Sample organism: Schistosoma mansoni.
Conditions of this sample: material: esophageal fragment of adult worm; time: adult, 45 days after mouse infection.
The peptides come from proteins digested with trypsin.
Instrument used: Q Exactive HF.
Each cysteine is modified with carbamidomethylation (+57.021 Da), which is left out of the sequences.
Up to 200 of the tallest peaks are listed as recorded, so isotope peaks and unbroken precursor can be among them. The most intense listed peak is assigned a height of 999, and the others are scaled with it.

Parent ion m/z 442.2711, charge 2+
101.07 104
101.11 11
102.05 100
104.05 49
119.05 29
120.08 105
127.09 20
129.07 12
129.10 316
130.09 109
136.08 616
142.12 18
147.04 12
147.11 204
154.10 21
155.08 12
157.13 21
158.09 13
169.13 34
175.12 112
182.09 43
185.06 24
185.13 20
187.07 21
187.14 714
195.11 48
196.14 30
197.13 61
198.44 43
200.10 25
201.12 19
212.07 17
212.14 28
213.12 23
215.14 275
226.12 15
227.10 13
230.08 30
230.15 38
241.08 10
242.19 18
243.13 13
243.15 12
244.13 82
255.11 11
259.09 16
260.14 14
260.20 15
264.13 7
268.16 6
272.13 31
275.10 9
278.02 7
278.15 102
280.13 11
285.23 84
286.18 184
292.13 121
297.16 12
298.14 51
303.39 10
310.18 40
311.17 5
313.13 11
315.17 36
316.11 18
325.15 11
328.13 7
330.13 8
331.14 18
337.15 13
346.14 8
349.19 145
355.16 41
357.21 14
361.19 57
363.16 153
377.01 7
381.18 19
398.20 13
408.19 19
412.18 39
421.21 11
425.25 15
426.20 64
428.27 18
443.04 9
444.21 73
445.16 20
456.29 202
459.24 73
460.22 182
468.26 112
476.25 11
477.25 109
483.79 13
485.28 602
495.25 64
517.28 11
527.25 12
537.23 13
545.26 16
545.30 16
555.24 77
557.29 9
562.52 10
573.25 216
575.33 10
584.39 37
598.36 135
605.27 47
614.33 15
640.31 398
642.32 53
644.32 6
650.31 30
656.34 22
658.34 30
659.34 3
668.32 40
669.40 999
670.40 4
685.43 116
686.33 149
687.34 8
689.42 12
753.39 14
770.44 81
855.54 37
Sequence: TIAIPVNR
Confidence: confident, 98%
PTMs: none; Elemental formula: C39H70N12O11; Explained intensity: 36%; Bond coverage: 4 of 7; Protein: SHSP domain-containing protein (A0A5K4F2Q3); Organism: Schistosoma mansoni; Precursor neutral mass: 882.528 Da; Order taken from the database: T1-I2, P5-N7
Ions assigned:
  158.09 y1-NH3
  175.12 y1
  187.14 a2
  197.13 b2-H2O
  215.14 b2
  243.15 y4²⁺
  268.16 b3-H2O
  272.13 y2-NH3
  286.18 b3
  311.17 int. PVN
  468.26 y4-NH3
  485.28 y4
  598.36 y5
  669.40 y6
  670.40 y6+i
Likely co-fragmented peptide: KDAEELYQAMK (3+, m/z 442.55): y1 147.11, b2 244.13, y2 278.15, b3 315.17, y3 349.19, b4 444.21, y4 477.25, b5 573.25, y5 640.31, b6 686.33